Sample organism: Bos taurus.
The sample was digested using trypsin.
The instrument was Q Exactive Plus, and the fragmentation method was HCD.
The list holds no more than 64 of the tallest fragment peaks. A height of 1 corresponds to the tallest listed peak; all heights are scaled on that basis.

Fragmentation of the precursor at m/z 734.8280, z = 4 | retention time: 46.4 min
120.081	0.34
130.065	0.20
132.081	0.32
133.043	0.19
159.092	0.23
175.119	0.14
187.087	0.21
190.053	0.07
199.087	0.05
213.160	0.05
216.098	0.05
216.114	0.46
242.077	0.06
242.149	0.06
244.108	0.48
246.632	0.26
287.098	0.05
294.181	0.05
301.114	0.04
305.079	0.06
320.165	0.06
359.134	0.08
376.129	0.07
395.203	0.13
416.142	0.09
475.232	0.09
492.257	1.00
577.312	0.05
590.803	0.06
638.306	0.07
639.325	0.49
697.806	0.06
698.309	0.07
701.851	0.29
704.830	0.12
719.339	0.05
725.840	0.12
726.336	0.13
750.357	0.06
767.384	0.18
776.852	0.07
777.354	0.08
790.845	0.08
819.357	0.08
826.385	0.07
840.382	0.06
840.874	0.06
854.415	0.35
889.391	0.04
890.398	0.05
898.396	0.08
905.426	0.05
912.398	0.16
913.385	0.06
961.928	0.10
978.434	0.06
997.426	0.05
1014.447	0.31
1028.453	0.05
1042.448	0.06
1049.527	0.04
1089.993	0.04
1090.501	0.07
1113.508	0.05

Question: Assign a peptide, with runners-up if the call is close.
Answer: GWDGNEVGSFHVHSGAWVC(+57.02)SQFPGYR
How sure: 99%

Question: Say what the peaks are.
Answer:
imm. F: 120.081
imm. C(cam): 133.043
imm. W: 159.092
y1+: 175.119
internal SQ: 216.098
a2+: 216.114
b2+: 244.108
y4++: 246.632
internal DGN: 287.098
internal GNE: 301.114
y5++: 320.165
b3+: 359.134
internal C(+57.02)SQ: 376.129
y3+: 395.203
internal DGNE: 416.142
y4-NH3+: 475.232
y4+: 492.257
y5+: 639.325
y6-NH3+: 750.357
y6+: 767.384
b16++: 819.357
y7+: 854.415
y24+++: 898.396
b17++: 912.398
b18++: 961.928
y8-NH3+: 997.426
y8+: 1014.447
y19++: 1089.993
y19++ 13C: 1090.501
y9+: 1113.508

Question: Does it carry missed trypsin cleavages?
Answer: Count: 0.

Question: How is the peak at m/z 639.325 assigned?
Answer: The m/z 639.325 peak is y5+, meaning the last 5 residues (FPGYR), charge 1+.